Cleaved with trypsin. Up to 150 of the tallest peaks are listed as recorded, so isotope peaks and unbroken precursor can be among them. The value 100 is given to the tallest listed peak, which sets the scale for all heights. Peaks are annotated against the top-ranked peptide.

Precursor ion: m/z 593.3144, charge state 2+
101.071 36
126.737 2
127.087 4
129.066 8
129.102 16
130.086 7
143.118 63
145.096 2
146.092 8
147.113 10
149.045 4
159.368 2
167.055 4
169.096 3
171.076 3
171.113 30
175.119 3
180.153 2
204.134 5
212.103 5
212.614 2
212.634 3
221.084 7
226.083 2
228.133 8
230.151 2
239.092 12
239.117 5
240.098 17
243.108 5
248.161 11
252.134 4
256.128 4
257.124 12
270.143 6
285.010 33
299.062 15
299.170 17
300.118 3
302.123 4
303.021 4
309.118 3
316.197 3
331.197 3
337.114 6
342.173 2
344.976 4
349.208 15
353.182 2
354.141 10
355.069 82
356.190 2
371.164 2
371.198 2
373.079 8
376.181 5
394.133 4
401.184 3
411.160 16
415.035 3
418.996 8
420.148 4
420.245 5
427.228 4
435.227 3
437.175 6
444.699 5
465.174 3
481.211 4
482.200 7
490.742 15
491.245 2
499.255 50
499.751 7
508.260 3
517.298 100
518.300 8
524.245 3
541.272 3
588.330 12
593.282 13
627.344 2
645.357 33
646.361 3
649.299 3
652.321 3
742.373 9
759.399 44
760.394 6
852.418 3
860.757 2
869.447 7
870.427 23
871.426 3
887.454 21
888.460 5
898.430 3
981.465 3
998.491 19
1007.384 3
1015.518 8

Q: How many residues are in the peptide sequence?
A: Residue count: 12.

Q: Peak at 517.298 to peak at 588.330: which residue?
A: Measured gap 71.032 versus residue mass 71.037: a match to alanine (A).

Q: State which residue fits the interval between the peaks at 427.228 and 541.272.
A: The match is asparagine (N): gap 114.044, residue mass 114.043.

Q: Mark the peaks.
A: 101.071 imm(Q), 129.066 GA internal, 129.102 y1-18, 130.086 y1-17, 143.118 a2, 147.113 y1, 169.096 AP internal, 171.113 b2, 228.133 VQ internal, 230.151 y2-18, 243.108 QN internal, 248.161 y2, 252.134 PAT-18 internal, 257.124 QQ internal, 270.143 PAT internal, 299.170 b3, 331.197 y3-18, 349.208 y3, 356.190 VQQ internal, 371.164 QQN internal, 371.198 y8-18(2+), 420.245 y4, 427.228 b4, 435.227 y9-18(2+), 499.255 y10-18(2+), 499.751 y10-18(2+) isotope, 508.260 y10(2+), 517.298 y5, 518.300 y5 isotope, 524.245 b5-17, 541.272 b5, 588.330 y6, 627.344 y7-18, 645.357 y7, 646.361 y7 isotope, 742.373 y8-17, 759.399 y8, 869.447 y9-18, 870.427 y9-17, 871.426 y9-17 isotope, 887.454 y9, 888.460 y9 isotope, 998.491 y10-17, 1015.518 y10

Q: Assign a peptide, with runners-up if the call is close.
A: AVQQNGAPATTK - 0.99

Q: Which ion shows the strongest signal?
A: m/z 517.298 is y5: the last 5 residues (PATTK), charge 1+.

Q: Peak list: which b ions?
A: b2, b3, b4 and b5.

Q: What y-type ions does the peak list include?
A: y1, y2, y3, y4, y5, y6, y7, y8, y9 and y10.